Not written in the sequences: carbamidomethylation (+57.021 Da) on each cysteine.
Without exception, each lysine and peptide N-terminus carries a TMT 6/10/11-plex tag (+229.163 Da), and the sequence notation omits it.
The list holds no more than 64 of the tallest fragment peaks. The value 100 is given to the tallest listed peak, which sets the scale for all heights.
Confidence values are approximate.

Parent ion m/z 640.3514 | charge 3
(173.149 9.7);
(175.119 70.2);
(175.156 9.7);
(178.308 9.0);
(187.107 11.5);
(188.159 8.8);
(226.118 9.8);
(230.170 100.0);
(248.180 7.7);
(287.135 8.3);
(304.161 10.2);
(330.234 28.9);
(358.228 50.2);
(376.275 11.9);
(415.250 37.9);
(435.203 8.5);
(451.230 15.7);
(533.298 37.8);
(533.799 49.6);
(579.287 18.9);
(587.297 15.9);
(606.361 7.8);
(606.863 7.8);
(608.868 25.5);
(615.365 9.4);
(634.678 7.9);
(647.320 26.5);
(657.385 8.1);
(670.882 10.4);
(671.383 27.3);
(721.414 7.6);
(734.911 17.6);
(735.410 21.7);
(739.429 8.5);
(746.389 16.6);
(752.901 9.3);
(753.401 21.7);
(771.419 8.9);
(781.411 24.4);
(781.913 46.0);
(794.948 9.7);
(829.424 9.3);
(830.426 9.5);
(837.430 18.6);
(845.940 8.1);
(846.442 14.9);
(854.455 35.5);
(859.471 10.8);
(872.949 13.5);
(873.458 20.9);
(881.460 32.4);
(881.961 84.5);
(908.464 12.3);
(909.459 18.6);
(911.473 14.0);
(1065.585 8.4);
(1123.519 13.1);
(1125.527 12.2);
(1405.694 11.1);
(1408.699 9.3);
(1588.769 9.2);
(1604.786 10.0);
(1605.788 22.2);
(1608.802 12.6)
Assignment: QGPQVDKEQFER, confident, 99%
Elemental formula: C78[13C]8H137N21[15N]2O26
Precursor error: +0.5 ppm
Share of listed intensity explained: 54%
Cleavages seen: 9 of 11
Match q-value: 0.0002
Protein: Aldehyde dehydrogenase X, mitochondrial (Aldh1b1, Q9CZS1)
Species: Mus musculus
Measured neutral mass: 1918.032 Da
Stretches of unproven order: P3-V5
Fragment ions:
230.170,whole tag
175.119,y1
358.228,b1
533.799,y6(2+)+i
781.913,y11(2+)+i
415.250,b2
533.298,y6(2+)
854.455,b6
330.234,a1
781.411,y11(2+)
735.410,b9(2+)+i
579.287,y4
837.430,b6-17
734.911,b9(2+)
451.230,y3
670.882,b8(2+)
304.161,y2
226.118,y3(2+)
615.365,KEQ internal
752.901,y10(2+)
739.429,b5
1065.585,y6
287.135,y2-17
634.678,p-17(3+)
606.863,b7(2+)+i
606.361,b7(2+)
721.414,b5-18

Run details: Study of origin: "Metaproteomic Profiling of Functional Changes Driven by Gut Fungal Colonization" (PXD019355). The specimen is from Mus musculus. Sample details: material: jejunal tissue. The peptides come from proteins digested with trypsin. The measurements used Orbitrap Fusion Lumos as the mass spectrometer and HCD for fragmentation.